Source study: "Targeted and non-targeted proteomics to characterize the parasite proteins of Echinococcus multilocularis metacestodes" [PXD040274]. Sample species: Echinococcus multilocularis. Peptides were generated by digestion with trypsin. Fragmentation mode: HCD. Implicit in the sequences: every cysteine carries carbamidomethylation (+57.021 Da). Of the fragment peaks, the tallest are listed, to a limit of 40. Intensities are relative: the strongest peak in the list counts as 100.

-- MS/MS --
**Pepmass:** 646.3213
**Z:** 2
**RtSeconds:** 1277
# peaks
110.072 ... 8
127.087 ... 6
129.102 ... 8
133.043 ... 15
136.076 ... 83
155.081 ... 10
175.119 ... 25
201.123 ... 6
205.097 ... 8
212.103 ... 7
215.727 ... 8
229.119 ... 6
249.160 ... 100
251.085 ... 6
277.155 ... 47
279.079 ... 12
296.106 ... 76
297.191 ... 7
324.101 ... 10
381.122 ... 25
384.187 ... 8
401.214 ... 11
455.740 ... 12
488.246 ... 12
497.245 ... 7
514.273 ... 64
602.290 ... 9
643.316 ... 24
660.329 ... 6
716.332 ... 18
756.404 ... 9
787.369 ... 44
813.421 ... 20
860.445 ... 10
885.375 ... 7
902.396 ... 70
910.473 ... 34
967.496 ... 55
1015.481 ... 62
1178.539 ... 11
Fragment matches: 175.119 (y1) | 401.214 (y3) | 488.246 (y4) | 602.290 (y5) | 716.332 (y6) | 787.369 (y7) | 902.396 (y8) | 1015.481 (y9) | 1178.539 (y10) | 277.155 (b2) | 384.187 (y3-NH3) | 885.375 (y8-NH3) | 249.160 (a2) | 201.123 (internal ID-CO) | 229.119 (internal ID) | 136.076 (imm Y)
What it could be:
  IYIDANNSPER | fairly high, 90%
Mass error: +5.9 ppm | Intensity explained: 54% | Cleavages seen: 9 of 10 | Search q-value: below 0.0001 | Protein match: Clathrin heavy chain (EmuJ_000122200, A0A087VZ25) | Organism: Echinococcus multilocularis | Measured neutral mass: 1290.628 Da
Probably mixed in: CYGPGLEPNGAR/2 at m/z 645.80, with 324.101 (b2) | 381.122 (b3) | 514.273 (y5) | 643.316 (y6) | 756.404 (y7) | 813.421 (y8) | 910.473 (y9) | 967.496 (y10)